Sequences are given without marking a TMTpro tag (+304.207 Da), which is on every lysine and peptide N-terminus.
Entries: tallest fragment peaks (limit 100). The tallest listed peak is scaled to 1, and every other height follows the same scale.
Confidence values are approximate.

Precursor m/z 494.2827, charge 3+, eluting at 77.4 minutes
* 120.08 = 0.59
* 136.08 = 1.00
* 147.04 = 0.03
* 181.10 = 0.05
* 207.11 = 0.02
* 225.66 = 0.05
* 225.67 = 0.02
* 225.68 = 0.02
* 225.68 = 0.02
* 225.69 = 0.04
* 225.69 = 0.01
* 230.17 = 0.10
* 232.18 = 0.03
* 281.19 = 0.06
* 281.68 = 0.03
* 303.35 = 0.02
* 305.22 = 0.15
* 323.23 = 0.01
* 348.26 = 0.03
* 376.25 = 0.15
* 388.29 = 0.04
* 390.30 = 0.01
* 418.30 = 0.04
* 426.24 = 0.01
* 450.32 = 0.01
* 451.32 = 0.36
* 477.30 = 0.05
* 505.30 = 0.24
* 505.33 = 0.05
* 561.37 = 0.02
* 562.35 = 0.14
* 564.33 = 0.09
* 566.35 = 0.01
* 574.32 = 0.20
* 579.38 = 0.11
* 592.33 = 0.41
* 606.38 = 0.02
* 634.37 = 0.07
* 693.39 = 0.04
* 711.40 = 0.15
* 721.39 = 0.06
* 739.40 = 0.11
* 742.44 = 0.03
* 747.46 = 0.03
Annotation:
m/z 136.08: imm(Y)
m/z 120.08: imm(F)
m/z 592.33: b3
m/z 451.32: y1
m/z 505.30: b2
m/z 574.32: b3-H2O
m/z 711.40: a4
m/z 305.22: whole tag
m/z 376.25: b1
m/z 562.35: y2-NH3
m/z 579.38: y2
m/z 739.40: b4
m/z 564.33: a3
m/z 721.39: b4-H2O
m/z 477.30: a2
m/z 348.26: a1
m/z 281.68: y2-NH3++
m/z 742.44: y3
m/z 561.37: y2-H2O
Proposed sequence: AESFYQK
Posterior probability: 98%
Mods: only the fixed ones; Monoisotopic mass: 1479.8219 Da; Mass error: +3.0 ppm; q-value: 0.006; Stretches of unproven order: none

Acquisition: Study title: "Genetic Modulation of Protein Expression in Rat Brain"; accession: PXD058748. This one is from Rattus norvegicus. Recorded for this sample: material: whole brain. The proteins had been digested by trypsin. Spectra from Orbitrap Fusion, fragmentation method HCD.